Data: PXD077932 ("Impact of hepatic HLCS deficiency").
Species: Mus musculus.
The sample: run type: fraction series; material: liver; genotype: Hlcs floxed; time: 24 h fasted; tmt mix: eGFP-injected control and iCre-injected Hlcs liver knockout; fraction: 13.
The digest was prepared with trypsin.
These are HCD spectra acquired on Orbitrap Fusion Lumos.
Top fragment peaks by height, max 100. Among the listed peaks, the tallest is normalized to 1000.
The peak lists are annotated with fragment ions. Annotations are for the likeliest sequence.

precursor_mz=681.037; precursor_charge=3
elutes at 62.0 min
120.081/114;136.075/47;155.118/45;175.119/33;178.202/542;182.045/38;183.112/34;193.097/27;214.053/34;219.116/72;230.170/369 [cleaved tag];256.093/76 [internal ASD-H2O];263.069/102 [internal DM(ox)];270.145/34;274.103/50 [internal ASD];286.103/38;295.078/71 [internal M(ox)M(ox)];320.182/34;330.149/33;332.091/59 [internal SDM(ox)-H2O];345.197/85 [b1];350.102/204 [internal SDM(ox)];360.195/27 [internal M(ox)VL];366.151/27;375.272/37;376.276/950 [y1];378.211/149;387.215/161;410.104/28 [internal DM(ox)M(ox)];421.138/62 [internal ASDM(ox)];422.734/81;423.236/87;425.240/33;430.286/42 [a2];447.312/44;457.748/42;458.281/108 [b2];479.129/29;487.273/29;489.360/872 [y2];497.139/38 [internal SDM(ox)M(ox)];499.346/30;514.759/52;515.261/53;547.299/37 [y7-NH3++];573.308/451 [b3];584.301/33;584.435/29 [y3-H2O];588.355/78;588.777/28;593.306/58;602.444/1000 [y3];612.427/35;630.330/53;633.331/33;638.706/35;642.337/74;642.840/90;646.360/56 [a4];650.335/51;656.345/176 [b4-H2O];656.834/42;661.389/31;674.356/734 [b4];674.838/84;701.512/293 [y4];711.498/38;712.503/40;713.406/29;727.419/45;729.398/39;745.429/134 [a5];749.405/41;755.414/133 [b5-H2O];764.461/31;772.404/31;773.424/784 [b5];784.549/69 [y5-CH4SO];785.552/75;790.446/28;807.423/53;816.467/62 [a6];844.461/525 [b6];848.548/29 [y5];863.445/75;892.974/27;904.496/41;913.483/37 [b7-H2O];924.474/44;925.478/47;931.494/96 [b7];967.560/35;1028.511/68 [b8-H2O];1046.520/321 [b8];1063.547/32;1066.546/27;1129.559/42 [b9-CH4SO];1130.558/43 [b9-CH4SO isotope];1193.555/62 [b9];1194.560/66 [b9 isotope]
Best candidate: (tmt)-DLDTVASDM(ox)M(ox)VLLK(tmt)
Certainty: firm, 99%
Formula: C82[13C]8H155N17[15N]2O29S2
Theoretical neutral mass: 2040.0889 Da
Source protein: Retinoid-inducible serine carboxypeptidase (Scpep1, Q920A5)
Residues: 134-147
Species: Mus musculus
Precursor neutral mass: 2040.089 Da
Stretches of unproven order: none